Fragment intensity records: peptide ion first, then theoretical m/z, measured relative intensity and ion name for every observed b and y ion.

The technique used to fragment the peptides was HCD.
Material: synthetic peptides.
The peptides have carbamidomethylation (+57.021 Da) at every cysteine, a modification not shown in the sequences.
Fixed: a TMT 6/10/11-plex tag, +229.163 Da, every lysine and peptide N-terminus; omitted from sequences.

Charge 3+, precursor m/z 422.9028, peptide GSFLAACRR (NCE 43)
166.114 <3.0> [y2(2+)]
175.119 <61.0> [y1]
246.129 <3.0> [y3(2+)]
281.648 <4.0> [y4(2+)]
287.192 <16.0> [b1]
331.220 <2.0> [y2]
373.708 <5.0> [y6(2+)]
374.224 <100.0> [b2]
447.242 <5.0> [y7(2+)]
490.758 <4.0> [y8(2+)]
521.292 <76.0> [b3]
562.288 <2.0> [y4]
633.325 <3.0> [y5]
634.376 <16.0> [b4]
705.413 <6.0> [b5]
776.450 <1.0> [b6]

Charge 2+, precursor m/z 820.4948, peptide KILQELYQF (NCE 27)
166.086 <1.0> [y1]
294.145 <11.0> [y2]
457.208 <5.0> [y3]
471.331 <6.0> [b4(2+)]
535.852 <33.0> [b5(2+)]
587.428 <4.0> [b1]
592.394 <73.0> [b6(2+)]
673.926 <80.0> [b7(2+)]
700.512 <3.0> [b2]
737.955 <100.0> [b8(2+)]
813.596 <5.0> [b3]
941.655 <4.0> [b4]
1070.697 <8.0> [b5]
1183.781 <13.0> [b6]
1346.845 <11.0> [b7]

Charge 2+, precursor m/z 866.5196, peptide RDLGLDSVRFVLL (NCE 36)
132.102 <9.0> [y1]
245.186 <14.0> [y2]
344.254 <23.0> [y3]
386.271 <18.0> [b1]
450.261 <12.0> [b6(2+)]
501.298 <15.0> [b2]
621.362 <10.0> [b9(2+)]
744.430 <100.0> [b11(2+)]
800.972 <43.0> [b12(2+)]
833.524 <60.0> [y7]
899.515 <39.0> [b6]
1231.741 <21.0> [y11]
1346.768 <13.0> [y12]

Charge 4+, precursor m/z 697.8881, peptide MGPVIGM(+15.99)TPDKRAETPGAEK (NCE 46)
361.211 <56.0> [b1]
365.718 <7.0> [y5(2+)]
376.276 <92.0> [y1]
418.232 <100.0> [b2]
505.318 <28.0> [y2]
515.285 <21.0> [b3]
515.644 <26.0> [y10(3+)]
576.355 <18.0> [y3]
586.665 <21.0> [b12(3+)]
594.333 <8.0> [y9(2+)]
614.353 <92.0> [b4]
633.377 <38.0> [y4]
727.437 <21.0> [b5]
730.430 <73.0> [y5]
772.962 <13.0> [y10(2+)]
784.459 <25.0> [b6]
801.443 <10.0> [b11(2+)]
831.477 <15.0> [y6]
879.002 <7.0> [y12(2+)]
879.494 <18.0> [b12(2+)]
960.520 <8.0> [y7]
1031.557 <12.0> [y8]
1032.542 <7.0> [b8]

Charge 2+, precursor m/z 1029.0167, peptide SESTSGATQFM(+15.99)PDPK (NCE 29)
446.245 <2.0> [b2]
473.328 <100.0> [y2]
533.277 <1.0> [b3]
634.325 <3.0> [b4]
685.408 <9.0> [y4]
721.357 <2.0> [b5]
832.444 <3.0> [y5]
849.415 <5.0> [b7]
950.463 <3.0> [b8]
979.512 <1.0> [y6]
1078.521 <3.0> [b9]
1208.618 <2.0> [y8]
1225.590 <5.0> [b10]
1372.625 <8.0> [b11]
1584.705 <39.0> [b13]

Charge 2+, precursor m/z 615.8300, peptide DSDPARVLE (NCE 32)
148.060 <1.0> [y1]
261.145 <2.0> [y2]
345.197 <6.0> [b1]
432.229 <1.0> [b2]
436.227 <8.0> [b6(2+)]
485.761 <3.0> [b7(2+)]
542.303 <9.0> [b8(2+)]
547.256 <91.0> [b3]
644.309 <1.0> [b4]
684.404 <100.0> [y6]
715.346 <3.0> [b5]
886.463 <7.0> [y8]

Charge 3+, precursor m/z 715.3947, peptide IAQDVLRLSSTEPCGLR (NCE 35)
175.119 <34.0> [y1]
288.203 <2.0> [y2]
301.658 <3.0> [y5(2+)]
343.254 <19.0> [b1]
345.224 <4.0> [y3]
414.291 <10.0> [b2]
505.255 <1.0> [y4]
513.319 <20.0> [b7(2+)]
542.350 <8.0> [b3]
569.861 <3.0> [b8(2+)]
602.308 <64.0> [y5]
613.377 <5.0> [b9(2+)]
656.893 <4.0> [b10(2+)]
657.377 <81.0> [b4]
694.869 <3.0> [y12(2+)]
707.417 <11.0> [b11(2+)]
731.350 <7.0> [y6]
744.404 <100.0> [y13(2+)]
756.445 <29.0> [b5]
771.938 <72.0> [b12(2+)]
801.917 <4.0> [y14(2+)]
820.464 <4.0> [b13(2+)]
832.398 <9.0> [y7]
865.946 <6.0> [y15(2+)]
869.529 <9.0> [b6]
900.480 <11.0> [b14(2+)]
901.465 <41.0> [y16(2+)]
919.430 <15.0> [y8]
928.991 <24.0> [b15(2+)]
985.533 <18.0> [b16(2+)]
1006.462 <29.0> [y9]
1119.546 <28.0> [y10]
1388.731 <2.0> [y12]
1542.869 <2.0> [b12]

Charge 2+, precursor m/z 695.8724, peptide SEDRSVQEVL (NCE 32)
132.102 <3.0> [y1]
231.170 <7.0> [y2]
317.202 <4.0> [b1]
402.706 <5.0> [b5(2+)]
446.245 <9.0> [b2]
452.240 <5.0> [b6(2+)]
488.271 <1.0> [y4]
516.270 <13.0> [b7(2+)]
561.272 <23.0> [b3]
580.791 <100.0> [b8(2+)]
587.340 <3.0> [y5]
630.325 <78.0> [b9(2+)]
717.373 <2.0> [b4]
830.473 <17.0> [y7]
903.473 <2.0> [b6]
945.500 <5.0> [y8]
1031.532 <2.0> [b7]
1074.543 <2.0> [y9]
1160.574 <3.0> [b8]

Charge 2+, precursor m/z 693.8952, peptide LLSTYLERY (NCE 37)
182.081 <11.0> [y1]
338.182 <58.0> [y2]
343.254 <96.0> [b1]
456.338 <47.0> [b2]
467.225 <9.0> [y3]
543.370 <37.0> [b3]
580.309 <14.0> [y4]
603.358 <36.0> [b8(2+)]
644.418 <97.0> [b4]
743.372 <11.0> [y5]
807.481 <100.0> [b5]
844.420 <13.0> [y6]
920.565 <39.0> [b6]
931.452 <42.0> [y7]
1044.536 <59.0> [y8]
1049.608 <35.0> [b7]

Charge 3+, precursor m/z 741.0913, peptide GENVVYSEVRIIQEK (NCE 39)
287.192 <9.0> [b1]
376.276 <100.0> [y1]
416.234 <19.0> [b2]
505.318 <25.0> [y2]
508.327 <3.0> [y6(2+)]
530.277 <39.0> [b3]
557.861 <84.0> [y7(2+)]
622.382 <4.0> [y8(2+)]
629.346 <49.0> [b4]
633.377 <29.0> [y3]
665.898 <5.0> [y9(2+)]
681.864 <16.0> [b10(2+)]
728.414 <53.0> [b5]
738.406 <5.0> [b11(2+)]
746.461 <31.0> [y4]
794.948 <3.0> [b12(2+)]
796.964 <11.0> [y11(2+)]
846.498 <4.0> [y12(2+)]
858.978 <4.0> [b13(2+)]
859.545 <15.0> [y5]
891.477 <17.0> [b6]
903.520 <9.0> [y13(2+)]
978.509 <9.0> [b7]
1107.552 <17.0> [b8]
1206.620 <4.0> [b9]
1493.853 <2.0> [y10]
1592.921 <2.0> [y11]